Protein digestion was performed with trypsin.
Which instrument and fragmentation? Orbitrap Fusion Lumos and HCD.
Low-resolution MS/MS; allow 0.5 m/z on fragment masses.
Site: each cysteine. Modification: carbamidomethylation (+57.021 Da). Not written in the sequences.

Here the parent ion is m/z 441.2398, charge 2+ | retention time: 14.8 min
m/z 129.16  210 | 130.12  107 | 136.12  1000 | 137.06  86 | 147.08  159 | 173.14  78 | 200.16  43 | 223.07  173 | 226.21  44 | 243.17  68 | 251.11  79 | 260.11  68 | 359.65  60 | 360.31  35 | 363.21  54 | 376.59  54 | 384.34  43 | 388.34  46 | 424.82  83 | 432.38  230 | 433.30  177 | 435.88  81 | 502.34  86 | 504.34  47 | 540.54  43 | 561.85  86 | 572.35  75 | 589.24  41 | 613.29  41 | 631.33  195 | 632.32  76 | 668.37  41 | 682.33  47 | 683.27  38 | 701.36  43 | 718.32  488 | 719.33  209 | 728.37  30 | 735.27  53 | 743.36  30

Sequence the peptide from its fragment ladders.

The neutral mass is 880.465 Da for the 2+ precursor at m/z 441.2398.

Start at 19.018 (water plus a proton) and follow the y series from the C-terminus:
y1 147.08: +128.06 = K/Q
y2 260.11: +113.03 = L/I
y3 388.34: +128.23 = K/Q
y4 502.34: +114.00 = N
y5 631.33: +128.99 = E
y6 718.32: +86.99 = S
Mass difference, last y ion to MH+: 163.15 = Y

Reading the b ions from the N-terminus, with a proton (1.007) as the start:
b2 251.11: +250.10 = a gap that could be H + L/I, or S + Y
b ion 735.27: +484.16 = unidentified residues
Step from the final b ion to the whole peptide (MH+ - H2O): 128.19 = K/Q

Peptide matched to the spectrum: YSENKLK, computed mass 880.465 Da. The ladders do not distinguish L from I or K from Q.

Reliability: very high
Interpreted peaks: 147.08 (y1), 223.07 (a2), 243.17 (y2-NH3), 251.11 (b2), 260.11 (y2), 388.34 (y3), 432.38 (parent-H2O(2+)), 502.34 (y4), 613.29 (y5-H2O), 631.33 (y5), 632.32 (y5 M+1), 701.36 (y6-NH3), 718.32 (y6), 719.33 (y6 M+1), 735.27 (b6)